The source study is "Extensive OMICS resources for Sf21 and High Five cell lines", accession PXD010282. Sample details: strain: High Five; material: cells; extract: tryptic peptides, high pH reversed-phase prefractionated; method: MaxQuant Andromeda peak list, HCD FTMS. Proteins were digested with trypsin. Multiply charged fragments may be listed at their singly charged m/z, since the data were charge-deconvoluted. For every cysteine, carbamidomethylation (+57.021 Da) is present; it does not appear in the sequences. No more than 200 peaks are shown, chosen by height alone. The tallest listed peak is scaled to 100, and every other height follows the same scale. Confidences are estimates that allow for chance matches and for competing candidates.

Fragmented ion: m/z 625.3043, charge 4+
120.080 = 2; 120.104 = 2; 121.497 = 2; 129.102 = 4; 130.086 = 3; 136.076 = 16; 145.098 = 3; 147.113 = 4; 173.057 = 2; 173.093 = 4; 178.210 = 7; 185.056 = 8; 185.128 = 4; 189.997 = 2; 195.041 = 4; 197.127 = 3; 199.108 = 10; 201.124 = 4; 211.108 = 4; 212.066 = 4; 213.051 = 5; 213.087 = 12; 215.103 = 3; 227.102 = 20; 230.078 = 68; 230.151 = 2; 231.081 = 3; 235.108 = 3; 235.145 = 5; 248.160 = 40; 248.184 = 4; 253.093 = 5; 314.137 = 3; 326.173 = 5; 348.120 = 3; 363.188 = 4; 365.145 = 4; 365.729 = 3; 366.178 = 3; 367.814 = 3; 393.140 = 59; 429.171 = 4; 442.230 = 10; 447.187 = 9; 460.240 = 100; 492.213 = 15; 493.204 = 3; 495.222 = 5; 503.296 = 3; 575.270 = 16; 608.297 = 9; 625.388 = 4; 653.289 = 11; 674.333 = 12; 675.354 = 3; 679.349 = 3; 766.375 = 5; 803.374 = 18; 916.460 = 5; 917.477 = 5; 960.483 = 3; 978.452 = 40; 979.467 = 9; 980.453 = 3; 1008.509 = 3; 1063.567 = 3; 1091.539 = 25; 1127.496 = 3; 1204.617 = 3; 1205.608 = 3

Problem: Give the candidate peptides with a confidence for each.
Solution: DNYVPEVSALEHDIIEVDPDTK
Confidence in the match: firm, 99%
Other possibilities: n/a

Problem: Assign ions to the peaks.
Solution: y1-H2O 129.102, y1-NH3 130.086, immonium Y 136.076, y1 147.113, y3-H2O++ 173.093, int(AL) 185.128, int(VP) 197.127, int(PE-CO) 199.108, b2-H2O 212.066, b2-NH3 213.051, int(DP) 213.087, int(VD) 215.103, int(PE) 227.102, b2 230.078, y2-H2O 230.151, b2 iso1 231.081, y2 248.160, int(HD) 253.093, int(VPE) 326.173, y3 363.188, a3 365.145, int(HDI) 366.178, b3 393.140, y4-H2O 442.230, y4 460.240, b4 492.213, int(LEHD) 495.222, y5 575.270, y6 674.333, y7 803.374, y8 916.460

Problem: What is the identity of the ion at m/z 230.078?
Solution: m/z: 230.078 | Ion: b2 | Description: the first 2 residues (DN), charge 1+

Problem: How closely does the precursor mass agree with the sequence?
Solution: Expected m/z 625.3038; deviation +0.8 ppm.